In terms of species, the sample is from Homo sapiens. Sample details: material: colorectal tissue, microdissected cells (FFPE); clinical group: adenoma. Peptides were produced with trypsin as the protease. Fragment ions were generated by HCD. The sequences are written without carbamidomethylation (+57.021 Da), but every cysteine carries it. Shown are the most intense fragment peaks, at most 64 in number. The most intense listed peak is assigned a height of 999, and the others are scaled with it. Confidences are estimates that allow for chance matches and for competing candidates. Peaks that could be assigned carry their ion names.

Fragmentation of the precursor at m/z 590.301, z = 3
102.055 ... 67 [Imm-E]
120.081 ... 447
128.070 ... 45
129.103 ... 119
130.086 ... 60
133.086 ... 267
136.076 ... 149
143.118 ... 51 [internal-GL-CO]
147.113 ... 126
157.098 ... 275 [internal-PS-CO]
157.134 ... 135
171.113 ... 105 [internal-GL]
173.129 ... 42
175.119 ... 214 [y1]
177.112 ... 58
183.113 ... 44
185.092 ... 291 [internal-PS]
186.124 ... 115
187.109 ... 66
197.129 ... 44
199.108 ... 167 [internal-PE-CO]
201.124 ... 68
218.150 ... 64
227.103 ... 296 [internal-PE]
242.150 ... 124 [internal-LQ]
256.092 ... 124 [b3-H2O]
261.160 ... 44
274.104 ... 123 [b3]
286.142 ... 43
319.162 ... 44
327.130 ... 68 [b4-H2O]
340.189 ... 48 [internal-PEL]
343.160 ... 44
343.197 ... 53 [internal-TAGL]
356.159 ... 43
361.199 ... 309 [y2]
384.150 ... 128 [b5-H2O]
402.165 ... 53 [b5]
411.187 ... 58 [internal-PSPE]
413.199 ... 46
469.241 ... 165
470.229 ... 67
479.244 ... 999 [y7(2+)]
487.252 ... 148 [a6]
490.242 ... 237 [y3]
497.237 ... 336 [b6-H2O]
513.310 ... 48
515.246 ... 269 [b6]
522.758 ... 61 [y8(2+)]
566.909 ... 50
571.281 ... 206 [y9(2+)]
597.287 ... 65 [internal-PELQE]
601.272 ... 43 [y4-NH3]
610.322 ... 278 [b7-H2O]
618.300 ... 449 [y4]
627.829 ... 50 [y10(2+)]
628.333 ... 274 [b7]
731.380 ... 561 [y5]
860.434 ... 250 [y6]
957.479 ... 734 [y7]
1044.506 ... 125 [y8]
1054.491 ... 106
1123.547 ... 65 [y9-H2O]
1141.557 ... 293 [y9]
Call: N(+0.98)GTAGLIPSPELQEWR (near certain)
Formula: C78H121N21O26; Calculated monoisotopic mass: 1767.8792 Da; Bonds covered: 12 of 15; From protein: Peripheral plasma membrane protein CASK (CASK, O14936); Taxon: Homo sapiens; Residues the ladder does not order: N1-T3, A4-G5